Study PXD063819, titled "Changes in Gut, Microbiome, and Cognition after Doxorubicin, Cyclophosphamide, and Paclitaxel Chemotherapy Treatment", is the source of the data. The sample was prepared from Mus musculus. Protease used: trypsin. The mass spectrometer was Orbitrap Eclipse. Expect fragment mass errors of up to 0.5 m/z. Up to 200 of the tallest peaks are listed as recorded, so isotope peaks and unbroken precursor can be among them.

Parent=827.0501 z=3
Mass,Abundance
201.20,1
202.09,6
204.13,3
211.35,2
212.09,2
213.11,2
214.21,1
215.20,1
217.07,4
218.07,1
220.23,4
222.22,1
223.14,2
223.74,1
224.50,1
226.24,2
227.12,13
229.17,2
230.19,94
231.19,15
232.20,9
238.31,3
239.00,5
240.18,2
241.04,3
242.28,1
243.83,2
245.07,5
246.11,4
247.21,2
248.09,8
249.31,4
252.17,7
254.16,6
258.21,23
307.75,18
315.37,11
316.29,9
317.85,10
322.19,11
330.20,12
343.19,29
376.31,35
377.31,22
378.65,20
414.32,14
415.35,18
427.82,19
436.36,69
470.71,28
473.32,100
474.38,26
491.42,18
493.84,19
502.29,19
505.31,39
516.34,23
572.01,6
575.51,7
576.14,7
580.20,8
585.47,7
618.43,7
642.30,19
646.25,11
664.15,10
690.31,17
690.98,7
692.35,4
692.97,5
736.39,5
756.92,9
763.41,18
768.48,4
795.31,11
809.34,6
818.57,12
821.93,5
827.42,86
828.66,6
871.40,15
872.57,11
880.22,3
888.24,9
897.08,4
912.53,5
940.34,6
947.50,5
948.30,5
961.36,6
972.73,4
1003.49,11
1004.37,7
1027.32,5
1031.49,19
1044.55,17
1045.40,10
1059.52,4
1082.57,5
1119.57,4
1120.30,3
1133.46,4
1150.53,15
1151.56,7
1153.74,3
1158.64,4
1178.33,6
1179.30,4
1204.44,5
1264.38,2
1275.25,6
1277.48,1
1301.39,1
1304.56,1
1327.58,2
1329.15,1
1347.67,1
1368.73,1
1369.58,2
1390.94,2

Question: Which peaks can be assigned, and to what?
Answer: y1 = 376.31, y2 = 473.32, y4 = 690.31, y5 = 818.57, y6 = 947.50, y7 = 1044.55, b2 = 505.31, b4²⁺ = 378.65, b5 = 871.40, b5²⁺ = 436.36, b6 = 1031.49, b6²⁺ = 516.34, a6 = 1003.49, a7 = 1150.53, b3 or y9-H2O²⁺ = 642.30, y2 M+1 = 474.38, b5 M+1 = 872.57, y7 M+1 = 1045.40

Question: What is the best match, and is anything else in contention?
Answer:
1. (tmt)-FQHNDC(cam)FPC(cam)PEQGC(cam)PK(tmt) (99%)

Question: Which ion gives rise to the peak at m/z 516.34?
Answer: The ion b6²⁺ accounts for m/z 516.34: the first 6 residues (FQHNDC), charge 2+.